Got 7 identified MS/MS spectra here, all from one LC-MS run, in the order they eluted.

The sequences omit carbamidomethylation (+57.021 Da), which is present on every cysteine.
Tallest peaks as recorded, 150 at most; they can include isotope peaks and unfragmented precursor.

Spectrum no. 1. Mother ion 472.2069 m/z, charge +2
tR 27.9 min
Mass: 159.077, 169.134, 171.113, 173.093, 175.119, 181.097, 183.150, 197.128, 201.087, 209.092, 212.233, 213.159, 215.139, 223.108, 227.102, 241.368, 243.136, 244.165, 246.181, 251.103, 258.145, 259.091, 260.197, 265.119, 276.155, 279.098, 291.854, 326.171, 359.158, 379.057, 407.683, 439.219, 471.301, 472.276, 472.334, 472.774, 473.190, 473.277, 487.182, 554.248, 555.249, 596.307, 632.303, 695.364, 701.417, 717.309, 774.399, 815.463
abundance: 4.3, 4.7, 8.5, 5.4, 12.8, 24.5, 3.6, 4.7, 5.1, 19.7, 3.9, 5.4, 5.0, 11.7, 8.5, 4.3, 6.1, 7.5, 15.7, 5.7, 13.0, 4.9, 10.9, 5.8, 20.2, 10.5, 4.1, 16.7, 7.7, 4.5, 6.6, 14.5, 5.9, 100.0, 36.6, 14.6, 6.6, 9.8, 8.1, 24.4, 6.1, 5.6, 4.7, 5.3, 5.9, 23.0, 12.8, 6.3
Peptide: EPYDYEK
Estimated confidence: 0.99
Alternatives: n/a
Calculated mass: 942.3971 Da
Species: Aquifex aeolicus
Fragment annotation:
mz,ion
209.092,b2-H2O
227.102,b2
258.145,y2-H2O
276.155,y2
359.158,y5^2
407.683,y6^2
439.219,y3
487.182,b4-H2O
554.248,y4
555.249,y4 M+1
717.309,y5

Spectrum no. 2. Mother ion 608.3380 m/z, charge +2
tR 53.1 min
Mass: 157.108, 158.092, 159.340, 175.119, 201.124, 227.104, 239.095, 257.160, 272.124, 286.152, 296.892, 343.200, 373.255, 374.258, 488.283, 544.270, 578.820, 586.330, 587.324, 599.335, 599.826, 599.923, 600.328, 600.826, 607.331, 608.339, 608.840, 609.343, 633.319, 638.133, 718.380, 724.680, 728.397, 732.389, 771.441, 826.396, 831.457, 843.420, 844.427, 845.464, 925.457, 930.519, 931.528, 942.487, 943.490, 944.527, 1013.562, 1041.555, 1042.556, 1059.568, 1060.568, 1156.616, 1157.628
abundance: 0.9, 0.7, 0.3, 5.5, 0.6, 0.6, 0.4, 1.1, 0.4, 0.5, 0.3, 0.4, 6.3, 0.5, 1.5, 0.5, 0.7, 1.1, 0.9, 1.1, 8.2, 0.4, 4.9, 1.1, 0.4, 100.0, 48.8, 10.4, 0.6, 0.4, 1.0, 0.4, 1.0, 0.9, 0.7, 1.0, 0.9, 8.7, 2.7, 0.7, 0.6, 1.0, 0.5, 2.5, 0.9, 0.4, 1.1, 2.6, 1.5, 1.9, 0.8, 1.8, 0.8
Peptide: REVLTEDVVR
Estimated confidence: 0.99
Alternatives: n/a
Calculated mass: 1214.6619 Da
Species: Aquifex aeolicus
Fragment annotation:
mz,ion
157.108,y1-H2O
158.092,y1-NH3
175.119,y1
257.160,y2-NH3
286.152,b2
373.255,y3
374.258,y3 M+1
488.283,y4
599.335,precursor-H2O^2
599.826,precursor-NH3^2
600.328,precursor-NH3^2 M+1
600.826,precursor-NH3^2 M+2
608.339,precursor^2
608.840,precursor^2 M+1
609.343,precursor^2 M+2
718.380,y6
728.397,b6
826.396,b7-NH3
831.457,y7
843.420,b7
844.427,b7 M+1
925.457,b8-NH3
930.519,y8
931.528,y8 M+1
942.487,b8
943.490,b8 M+1
1013.562,a9
1041.555,b9
1042.556,b9 M+1
1059.568,y9
1060.568,y9 M+1

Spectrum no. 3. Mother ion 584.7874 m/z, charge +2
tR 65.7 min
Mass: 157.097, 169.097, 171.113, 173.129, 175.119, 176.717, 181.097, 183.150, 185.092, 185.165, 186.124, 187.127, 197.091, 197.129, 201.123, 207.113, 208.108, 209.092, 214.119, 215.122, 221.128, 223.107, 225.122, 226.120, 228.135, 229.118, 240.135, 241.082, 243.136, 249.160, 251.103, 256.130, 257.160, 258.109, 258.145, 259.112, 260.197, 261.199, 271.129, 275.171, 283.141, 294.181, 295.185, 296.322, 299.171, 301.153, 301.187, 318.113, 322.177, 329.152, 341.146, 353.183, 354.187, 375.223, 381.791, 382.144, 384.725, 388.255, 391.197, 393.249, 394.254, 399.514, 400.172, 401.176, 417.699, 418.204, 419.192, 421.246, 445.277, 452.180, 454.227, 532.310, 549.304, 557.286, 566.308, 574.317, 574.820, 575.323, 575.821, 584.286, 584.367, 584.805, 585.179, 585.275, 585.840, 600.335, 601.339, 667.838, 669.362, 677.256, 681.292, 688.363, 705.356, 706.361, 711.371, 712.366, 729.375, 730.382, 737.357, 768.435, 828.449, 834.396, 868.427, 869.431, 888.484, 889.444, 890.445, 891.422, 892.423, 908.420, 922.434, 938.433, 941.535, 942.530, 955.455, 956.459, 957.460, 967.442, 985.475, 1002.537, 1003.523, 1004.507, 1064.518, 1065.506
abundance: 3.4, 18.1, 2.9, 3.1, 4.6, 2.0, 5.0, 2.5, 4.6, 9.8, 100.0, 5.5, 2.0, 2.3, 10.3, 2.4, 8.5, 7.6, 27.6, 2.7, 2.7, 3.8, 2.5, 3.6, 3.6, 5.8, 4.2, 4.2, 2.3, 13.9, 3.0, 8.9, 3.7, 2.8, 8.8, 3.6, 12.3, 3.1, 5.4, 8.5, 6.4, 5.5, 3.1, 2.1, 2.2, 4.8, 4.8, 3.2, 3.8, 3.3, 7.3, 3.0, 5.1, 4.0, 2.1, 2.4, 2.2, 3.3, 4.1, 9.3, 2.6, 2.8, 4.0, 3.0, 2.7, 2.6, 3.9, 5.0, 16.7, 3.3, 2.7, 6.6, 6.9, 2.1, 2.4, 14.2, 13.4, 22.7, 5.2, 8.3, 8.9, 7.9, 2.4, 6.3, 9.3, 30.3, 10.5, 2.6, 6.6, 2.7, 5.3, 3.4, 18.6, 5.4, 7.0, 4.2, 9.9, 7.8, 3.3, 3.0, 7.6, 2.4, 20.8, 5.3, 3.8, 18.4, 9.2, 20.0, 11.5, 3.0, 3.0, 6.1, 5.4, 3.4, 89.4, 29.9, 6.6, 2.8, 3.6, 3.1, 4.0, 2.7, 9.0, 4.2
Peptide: NVSYMEGLQK
Estimated confidence: 0.99
Alternatives: n/a
Calculated mass: 1167.5594 Da
Species: Aquifex aeolicus
Fragment annotation:
mz,ion
171.113,internal GL
186.124,a2
187.127,a2 M+1
197.091,b2-NH3
214.119,b2
215.122,b2 M+1
223.107,internal SY-CO
251.103,internal SY
257.160,y2-H2O
258.145,y2-NH3
275.171,y2
283.141,b3-H2O
299.171,internal GLQ
301.153,b3
318.113,internal MEG
353.183,y6^2
382.144,internal SYM
388.255,y3
445.277,y4
557.286,y5-NH3
574.317,y5
705.356,y6
706.361,y6 M+1
868.427,y7
869.431,y7 M+1
938.433,y8-NH3
955.455,y8
956.459,y8 M+1
957.460,y8 M+2
Probable co-eluting peptide: QPIVEPQDLK [z=2] - b2 226.120, y2 260.197, y3 375.223, y5 600.335, y6 729.375, y7 828.449, y8 941.535

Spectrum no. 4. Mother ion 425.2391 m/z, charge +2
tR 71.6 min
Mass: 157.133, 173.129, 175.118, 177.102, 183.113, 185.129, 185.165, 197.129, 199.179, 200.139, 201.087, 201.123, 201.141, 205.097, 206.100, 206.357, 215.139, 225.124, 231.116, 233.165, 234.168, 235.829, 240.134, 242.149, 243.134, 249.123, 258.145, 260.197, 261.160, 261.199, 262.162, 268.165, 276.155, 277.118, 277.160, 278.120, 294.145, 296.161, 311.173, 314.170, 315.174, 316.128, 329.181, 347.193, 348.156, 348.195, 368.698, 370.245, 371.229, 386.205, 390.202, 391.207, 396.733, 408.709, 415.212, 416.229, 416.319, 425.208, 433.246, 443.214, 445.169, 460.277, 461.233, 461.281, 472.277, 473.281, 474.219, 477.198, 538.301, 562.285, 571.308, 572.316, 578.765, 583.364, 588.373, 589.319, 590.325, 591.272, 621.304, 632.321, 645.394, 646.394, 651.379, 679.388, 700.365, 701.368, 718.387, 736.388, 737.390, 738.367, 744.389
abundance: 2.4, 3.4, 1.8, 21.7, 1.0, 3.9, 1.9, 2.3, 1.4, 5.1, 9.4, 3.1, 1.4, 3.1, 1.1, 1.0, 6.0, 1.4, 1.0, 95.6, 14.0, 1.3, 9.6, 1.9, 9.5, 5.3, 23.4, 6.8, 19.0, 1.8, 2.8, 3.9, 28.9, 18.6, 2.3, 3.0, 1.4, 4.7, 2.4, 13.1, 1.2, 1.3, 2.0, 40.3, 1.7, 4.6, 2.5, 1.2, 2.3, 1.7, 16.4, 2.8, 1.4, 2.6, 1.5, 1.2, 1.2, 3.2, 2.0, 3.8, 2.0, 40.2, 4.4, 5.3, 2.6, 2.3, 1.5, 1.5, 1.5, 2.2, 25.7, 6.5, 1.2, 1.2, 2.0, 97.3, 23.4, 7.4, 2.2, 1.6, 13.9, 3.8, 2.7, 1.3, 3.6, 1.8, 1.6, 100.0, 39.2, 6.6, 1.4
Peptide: LFELAEK
Estimated confidence: 0.99
Alternatives: n/a
Calculated mass: 848.4644 Da
Species: Aquifex aeolicus
Fragment annotation:
mz,ion
157.133,internal LA-CO
185.129,internal LA
201.087,internal AE
215.139,internal EL-CO
225.124,internal EL-H2O
233.165,a2
234.168,a2 M+1
243.134,internal EL
249.123,internal FE-CO
258.145,y2-H2O
261.160,b2
262.162,b2 M+1
276.155,y2
277.118,internal FE
277.160,y2 M+1
278.120,internal FE M+1
296.161,internal ELA-H2O
314.170,internal ELA
315.174,internal ELA M+1
329.181,y3-H2O
347.193,y3
348.195,y3 M+1
368.698,y6^2
390.202,b3
391.207,b3 M+1
443.214,internal ELAE
460.277,y4
461.281,y4 M+1
571.308,y5-H2O
572.316,y5-H2O M+1
589.319,y5
590.325,y5 M+1
736.388,y6
737.390,y6 M+1

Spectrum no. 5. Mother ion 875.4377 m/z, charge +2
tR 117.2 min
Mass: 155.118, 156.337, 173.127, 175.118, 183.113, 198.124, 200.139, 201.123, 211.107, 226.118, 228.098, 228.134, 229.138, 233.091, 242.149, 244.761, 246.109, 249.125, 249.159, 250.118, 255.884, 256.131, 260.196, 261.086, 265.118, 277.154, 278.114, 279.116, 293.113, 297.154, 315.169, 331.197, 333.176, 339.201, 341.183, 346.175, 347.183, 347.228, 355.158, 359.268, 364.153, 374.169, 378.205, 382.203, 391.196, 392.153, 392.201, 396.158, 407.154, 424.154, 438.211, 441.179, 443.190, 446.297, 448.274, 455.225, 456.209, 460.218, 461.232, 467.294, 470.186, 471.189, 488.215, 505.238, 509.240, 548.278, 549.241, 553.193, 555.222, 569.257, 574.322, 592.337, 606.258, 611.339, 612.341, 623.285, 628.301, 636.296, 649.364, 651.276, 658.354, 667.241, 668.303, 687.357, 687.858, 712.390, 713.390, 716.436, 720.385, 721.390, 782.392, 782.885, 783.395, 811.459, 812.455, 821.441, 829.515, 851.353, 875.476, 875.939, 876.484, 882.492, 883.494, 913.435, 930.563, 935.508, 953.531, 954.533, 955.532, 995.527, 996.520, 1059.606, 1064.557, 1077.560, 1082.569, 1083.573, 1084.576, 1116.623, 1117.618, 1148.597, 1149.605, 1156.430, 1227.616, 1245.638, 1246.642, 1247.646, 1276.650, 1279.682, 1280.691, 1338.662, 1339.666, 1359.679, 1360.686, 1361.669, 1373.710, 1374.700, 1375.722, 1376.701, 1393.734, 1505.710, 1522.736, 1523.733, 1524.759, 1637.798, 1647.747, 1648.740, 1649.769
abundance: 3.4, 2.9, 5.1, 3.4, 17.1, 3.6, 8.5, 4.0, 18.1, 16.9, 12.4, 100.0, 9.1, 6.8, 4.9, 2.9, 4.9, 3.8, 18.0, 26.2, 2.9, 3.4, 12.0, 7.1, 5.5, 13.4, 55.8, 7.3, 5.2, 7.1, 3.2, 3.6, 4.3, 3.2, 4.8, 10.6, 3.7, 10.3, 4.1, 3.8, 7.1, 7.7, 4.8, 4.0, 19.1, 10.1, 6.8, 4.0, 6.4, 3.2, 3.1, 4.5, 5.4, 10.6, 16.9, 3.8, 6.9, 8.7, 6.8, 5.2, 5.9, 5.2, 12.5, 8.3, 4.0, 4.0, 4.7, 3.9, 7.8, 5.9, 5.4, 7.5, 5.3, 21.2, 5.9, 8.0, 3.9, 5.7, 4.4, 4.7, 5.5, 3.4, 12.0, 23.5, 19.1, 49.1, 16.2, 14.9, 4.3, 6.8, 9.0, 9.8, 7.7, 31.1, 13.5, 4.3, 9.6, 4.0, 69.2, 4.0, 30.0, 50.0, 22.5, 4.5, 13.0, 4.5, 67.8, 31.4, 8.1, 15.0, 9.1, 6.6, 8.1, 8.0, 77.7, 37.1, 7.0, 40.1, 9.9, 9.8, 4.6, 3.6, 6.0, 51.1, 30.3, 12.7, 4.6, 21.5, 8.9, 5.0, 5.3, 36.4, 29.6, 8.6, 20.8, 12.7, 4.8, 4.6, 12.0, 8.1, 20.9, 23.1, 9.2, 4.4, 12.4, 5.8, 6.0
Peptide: INYNYEAAVTYTSLK
Estimated confidence: 0.99
Alternatives: n/a
Calculated mass: 1748.8621 Da
Species: Aquifex aeolicus
Fragment annotation:
mz,ion
173.127,internal VT-CO
183.113,internal VT-H2O
200.139,a2
201.123,internal VT
211.107,b2-NH3
228.134,b2
229.138,b2 M+1
242.149,internal AAV
250.118,internal NY-CO
260.196,y2
265.118,internal TY
278.114,internal NY
279.116,internal NY M+1
293.113,internal YE
347.228,y3
364.153,internal YEA
374.169,b3-NH3
391.196,b3
392.153,internal NYN
392.201,b3 M+1
407.154,internal NYE
441.179,internal YNY
448.274,y4
488.215,b4-NH3
505.238,b4
555.222,internal NYNY
611.339,y5
612.341,y5 M+1
651.276,b5-NH3
668.303,b5
712.390,y6
713.390,y6 M+1
811.459,y7
851.353,b7-NH3
882.492,y8
883.494,y8 M+1
935.508,y9-H2O
953.531,y9
954.533,y9 M+1
955.532,y9 M+2
1064.557,y10-H2O
1082.569,y10
1083.573,y10 M+1
1084.576,y10 M+2
1227.616,y11-H2O
1245.638,y11
1246.642,y11 M+1
1247.646,y11 M+2
1359.679,y12
1360.686,y12 M+1
1505.710,y13-NH3
1522.736,y13
1523.733,y13 M+1

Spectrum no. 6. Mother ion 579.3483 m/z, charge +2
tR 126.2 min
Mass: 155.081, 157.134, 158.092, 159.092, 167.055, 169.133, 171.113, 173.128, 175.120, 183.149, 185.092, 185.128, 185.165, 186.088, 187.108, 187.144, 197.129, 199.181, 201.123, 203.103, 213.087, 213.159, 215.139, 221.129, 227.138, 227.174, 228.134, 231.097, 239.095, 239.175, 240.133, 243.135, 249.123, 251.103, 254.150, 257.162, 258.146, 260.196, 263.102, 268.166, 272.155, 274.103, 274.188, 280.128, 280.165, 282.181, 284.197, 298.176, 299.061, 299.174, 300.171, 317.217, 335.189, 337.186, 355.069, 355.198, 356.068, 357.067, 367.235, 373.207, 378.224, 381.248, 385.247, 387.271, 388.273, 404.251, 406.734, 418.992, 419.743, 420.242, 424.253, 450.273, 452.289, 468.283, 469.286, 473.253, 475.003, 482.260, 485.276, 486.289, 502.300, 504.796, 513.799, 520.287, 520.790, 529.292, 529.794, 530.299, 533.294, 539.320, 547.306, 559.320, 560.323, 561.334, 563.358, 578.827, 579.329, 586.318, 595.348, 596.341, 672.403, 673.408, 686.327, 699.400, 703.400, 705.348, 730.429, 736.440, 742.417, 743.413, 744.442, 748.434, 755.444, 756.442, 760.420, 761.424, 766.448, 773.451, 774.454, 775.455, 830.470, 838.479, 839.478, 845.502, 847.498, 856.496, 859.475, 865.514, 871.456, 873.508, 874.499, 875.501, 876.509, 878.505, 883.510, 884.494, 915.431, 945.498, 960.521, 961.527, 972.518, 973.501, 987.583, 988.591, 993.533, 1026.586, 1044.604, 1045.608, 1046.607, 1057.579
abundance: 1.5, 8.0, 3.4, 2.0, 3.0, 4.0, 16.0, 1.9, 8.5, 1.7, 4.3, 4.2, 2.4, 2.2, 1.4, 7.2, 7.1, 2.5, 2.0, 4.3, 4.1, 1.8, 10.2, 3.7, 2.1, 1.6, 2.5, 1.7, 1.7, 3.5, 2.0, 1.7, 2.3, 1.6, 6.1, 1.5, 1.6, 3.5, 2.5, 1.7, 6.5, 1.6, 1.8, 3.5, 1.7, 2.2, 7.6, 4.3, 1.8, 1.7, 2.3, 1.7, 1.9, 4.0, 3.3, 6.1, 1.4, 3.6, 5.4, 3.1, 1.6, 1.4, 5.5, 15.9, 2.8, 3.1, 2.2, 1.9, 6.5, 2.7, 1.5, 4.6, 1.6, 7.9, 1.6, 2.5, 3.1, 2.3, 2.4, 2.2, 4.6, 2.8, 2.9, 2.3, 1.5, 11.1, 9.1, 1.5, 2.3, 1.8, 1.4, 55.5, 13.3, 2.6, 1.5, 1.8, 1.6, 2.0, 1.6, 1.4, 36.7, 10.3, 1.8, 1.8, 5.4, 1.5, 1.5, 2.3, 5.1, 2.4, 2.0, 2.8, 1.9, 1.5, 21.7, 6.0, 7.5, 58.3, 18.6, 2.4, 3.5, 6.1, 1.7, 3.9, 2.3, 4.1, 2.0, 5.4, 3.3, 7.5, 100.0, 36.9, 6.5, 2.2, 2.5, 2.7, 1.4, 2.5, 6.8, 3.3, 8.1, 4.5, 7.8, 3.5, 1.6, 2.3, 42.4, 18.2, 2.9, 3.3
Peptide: IGITTIGDLVR
Estimated confidence: 0.99
Alternatives: n/a
Calculated mass: 1156.6816 Da
Species: Aquifex aeolicus
Fragment annotation:
mz,ion
158.092,y1-NH3
171.113,b2
175.120,y1
185.092,internal TT-H2O
185.165,internal LV-CO
187.144,internal IT-CO
197.129,internal IT-H2O
203.103,internal TT
213.159,internal LV
215.139,internal IT
257.162,y2-NH3
274.188,y2
280.165,y5^2
284.197,b3
367.235,b4-H2O
373.207,internal GITT
378.224,y7-H2O^2
385.247,b4
387.271,y3
388.273,y3 M+1
468.283,b5-H2O
469.286,b5-H2O M+1
485.276,y4-NH3
486.289,b5
502.300,y4
513.799,y10-H2O^2
559.320,y5
560.323,y5 M+1
672.403,y6
673.408,y6 M+1
755.444,y7-H2O
756.442,y7-H2O M+1
773.451,y7
774.454,y7 M+1
775.455,y7 M+2
856.496,y8-H2O
874.499,y8
875.501,y8 M+1
876.509,y8 M+2
987.583,y9
988.591,y9 M+1
1026.586,y10-H2O
1044.604,y10
1045.608,y10 M+1
1046.607,y10 M+2
Probable co-eluting peptide: EKPLAVAGVIGGLESGIK [z=3] - b2 258.146, y2 260.196, y3 317.217, b3 355.198, y4 404.251, y5 533.294, b5 539.320, y7 703.400, y8 760.420, b8 766.448, b9 865.514, y9 873.508

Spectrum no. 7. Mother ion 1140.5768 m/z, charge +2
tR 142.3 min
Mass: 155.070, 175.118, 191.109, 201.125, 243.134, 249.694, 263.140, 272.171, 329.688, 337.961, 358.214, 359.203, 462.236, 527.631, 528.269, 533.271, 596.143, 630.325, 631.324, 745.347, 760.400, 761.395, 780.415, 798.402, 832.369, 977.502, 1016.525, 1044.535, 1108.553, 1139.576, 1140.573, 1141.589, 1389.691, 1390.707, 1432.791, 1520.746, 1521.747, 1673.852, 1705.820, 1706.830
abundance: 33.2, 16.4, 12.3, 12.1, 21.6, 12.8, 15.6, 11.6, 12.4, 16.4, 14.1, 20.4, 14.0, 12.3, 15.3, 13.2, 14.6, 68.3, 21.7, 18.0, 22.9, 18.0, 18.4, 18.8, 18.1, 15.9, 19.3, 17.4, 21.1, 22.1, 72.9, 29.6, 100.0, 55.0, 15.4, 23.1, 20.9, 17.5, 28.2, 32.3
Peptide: AGVSFINAMPTFIVSDPEWAK
Estimated confidence: 0.90
Alternatives: n/a
Calculated mass: 2279.1296 Da
Species: Aquifex aeolicus
Fragment annotation:
mz,ion
201.125,y2-NH3
462.236,b5
533.271,y4
630.325,y5
631.324,y5 M+1
745.347,y6
760.400,b8
832.369,y7
1044.535,y9
1140.573,precursor^2
1389.691,y12
1520.746,y13
1521.747,y13 M+1
1705.820,y15
1706.830,y15 M+1

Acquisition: Derived from Aquifex aeolicus. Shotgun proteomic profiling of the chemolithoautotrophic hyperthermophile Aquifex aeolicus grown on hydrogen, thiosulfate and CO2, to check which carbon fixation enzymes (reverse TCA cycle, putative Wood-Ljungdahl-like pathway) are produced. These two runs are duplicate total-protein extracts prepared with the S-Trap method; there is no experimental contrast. Experimental condition: strain: VF5; material: cells; medium: SME mineral medium with thiosulfate under H2/CO2; time: late exponential phase; extract: total protein extract (5% SDS), S-Trap digestion. The peptides result from digestion with trypsin. Peptides were fragmented with HCD and the spectra were recorded on Q Exactive.